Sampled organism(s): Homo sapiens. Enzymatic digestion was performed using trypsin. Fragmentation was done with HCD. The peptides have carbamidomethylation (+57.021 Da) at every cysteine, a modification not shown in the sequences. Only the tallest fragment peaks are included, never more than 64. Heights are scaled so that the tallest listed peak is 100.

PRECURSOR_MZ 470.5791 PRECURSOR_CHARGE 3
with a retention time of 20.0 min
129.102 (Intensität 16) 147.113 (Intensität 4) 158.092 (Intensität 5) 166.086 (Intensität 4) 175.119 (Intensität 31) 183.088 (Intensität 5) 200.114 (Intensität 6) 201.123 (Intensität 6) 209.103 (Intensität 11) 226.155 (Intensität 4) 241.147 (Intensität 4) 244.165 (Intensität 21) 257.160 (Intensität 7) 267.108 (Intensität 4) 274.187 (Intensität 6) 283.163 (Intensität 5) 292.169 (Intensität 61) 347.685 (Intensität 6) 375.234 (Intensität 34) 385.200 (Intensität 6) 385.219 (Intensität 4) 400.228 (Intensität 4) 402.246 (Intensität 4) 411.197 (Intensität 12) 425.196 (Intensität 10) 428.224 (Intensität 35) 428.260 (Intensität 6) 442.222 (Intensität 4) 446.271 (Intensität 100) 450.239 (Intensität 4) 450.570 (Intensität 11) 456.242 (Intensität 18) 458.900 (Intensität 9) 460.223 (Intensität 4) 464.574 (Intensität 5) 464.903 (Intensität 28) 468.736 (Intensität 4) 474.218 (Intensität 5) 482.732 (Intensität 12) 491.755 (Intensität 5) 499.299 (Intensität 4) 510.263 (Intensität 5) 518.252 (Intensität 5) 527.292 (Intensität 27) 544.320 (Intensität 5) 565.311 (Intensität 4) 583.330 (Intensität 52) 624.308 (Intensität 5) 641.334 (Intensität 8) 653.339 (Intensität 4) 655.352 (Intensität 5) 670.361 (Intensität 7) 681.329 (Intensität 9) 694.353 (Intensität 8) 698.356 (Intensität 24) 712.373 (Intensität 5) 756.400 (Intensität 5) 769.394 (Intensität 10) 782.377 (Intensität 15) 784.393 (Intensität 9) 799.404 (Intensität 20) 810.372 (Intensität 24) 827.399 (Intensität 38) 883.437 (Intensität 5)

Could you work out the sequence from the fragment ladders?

The 3+ precursor at m/z 470.5791 corresponds to a neutral mass of 1408.715 Da.

y ions in order from the C-terminus, measured from water plus a proton (19.018):
y1 175.119: +156.101 = R
y2 274.187: +99.068 = V
y3 375.234: +101.047 = T
y4 446.271: +71.037 = A
y5 583.330: +137.059 = H
y6 712.373: +129.043 = E
y7 769.394: +57.021 = G
y8 883.437: +114.043 = N
Mass difference, last y ion to MH+: 526.29 = a gap of unknown composition

b-ion series, N-terminus onward, starting at 1.007 (a proton):
b? 200.114: +199.107 = a mass that would fit A + Q
b? 428.224: +228.110 = a mass that would fit D + L/I, or E + V, or M + P
b? 527.292: +99.068 = V
b? 641.334: +114.042 = N
b? 698.356: +57.022 = G
b? 827.399: +129.043 = E

These singly charged ions give only part of the sequence: (199.107 Da)(228.110 Da)VNGEHATVR.

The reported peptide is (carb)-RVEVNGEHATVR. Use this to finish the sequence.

Gap 199.107 -> (carb)-R (199.107)
Gap 228.110 -> VE (228.111)
The peptide's calculated mass is 1408.717 Da.

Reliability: 99%
Peak assignments: {"y1-NH3": 158.092, "y1": 175.119, "b1": 200.114, "internal TV": 201.123, "internal HA": 209.103, "y2-NH3": 257.160, "internal EH": 267.108, "y2": 274.187, "y5-H2O(2+)": 283.163, "y5(2+)": 292.169, "y6-H2O(2+)": 347.685, "y3": 375.234, "y7(2+)": 385.200, "a3": 400.228, "b3-NH3": 411.197, "b3": 428.224, "y4-H2O": 428.260, "y8(2+)": 442.222, "y4": 446.271, "p-H2O(3+)": 464.574, "p-NH3(3+)": 464.903, "b8-NH3(2+)": 474.218, "b8(2+)": 482.732, "y9(2+)": 491.755, "a4": 499.299, "b4-NH3": 510.263, "b9(2+)": 518.252, "b4": 527.292, "y5": 583.330, "b5-NH3": 624.308, "b5": 641.334, "a6": 670.361, "b6-NH3": 681.329, "b6": 698.356, "y6": 712.373, "y7": 769.394, "a7": 799.404, "b7-NH3": 810.372, "b7": 827.399, "y8": 883.437}